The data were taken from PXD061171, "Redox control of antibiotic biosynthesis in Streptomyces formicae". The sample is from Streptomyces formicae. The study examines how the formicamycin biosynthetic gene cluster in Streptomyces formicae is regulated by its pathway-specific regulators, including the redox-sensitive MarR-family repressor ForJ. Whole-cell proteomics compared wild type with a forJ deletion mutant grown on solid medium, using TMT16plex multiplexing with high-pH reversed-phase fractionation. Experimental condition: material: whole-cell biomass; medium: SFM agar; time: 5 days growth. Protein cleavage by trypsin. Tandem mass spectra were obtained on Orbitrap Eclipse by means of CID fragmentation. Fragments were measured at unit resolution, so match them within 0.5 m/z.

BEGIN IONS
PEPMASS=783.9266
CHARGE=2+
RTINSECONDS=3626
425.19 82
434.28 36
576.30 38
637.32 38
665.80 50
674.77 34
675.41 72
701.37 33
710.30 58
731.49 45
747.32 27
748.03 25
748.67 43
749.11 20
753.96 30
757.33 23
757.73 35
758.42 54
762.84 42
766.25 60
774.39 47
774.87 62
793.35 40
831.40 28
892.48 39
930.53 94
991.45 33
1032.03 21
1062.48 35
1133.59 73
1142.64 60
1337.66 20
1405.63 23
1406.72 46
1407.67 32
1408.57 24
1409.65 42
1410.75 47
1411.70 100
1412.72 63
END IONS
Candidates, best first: {"(tmtpro)-EAAVVGVPDSYR": "99%"}
PTMs: a TMTpro tag on the N-terminus
Elemental formula: C63[13C]7H112N16[15N]2O22
Calculated mass: 1565.8374 Da
Error: +0.8 ppm
Matched intensity: 44%
Taxon: Streptomyces formicae
Stretches of unproven order: P8-D9, S10-R12
Matched peaks:
y3 425.19
y5 637.32
y7 793.35
y8 892.48
y9 991.45
y10 1062.48
y11 1133.59
b1 434.28
b3 576.30
b4 675.41
b5 774.39
b6 831.40
b7 930.53
b9 1142.64
parent-H2O 2+ 774.87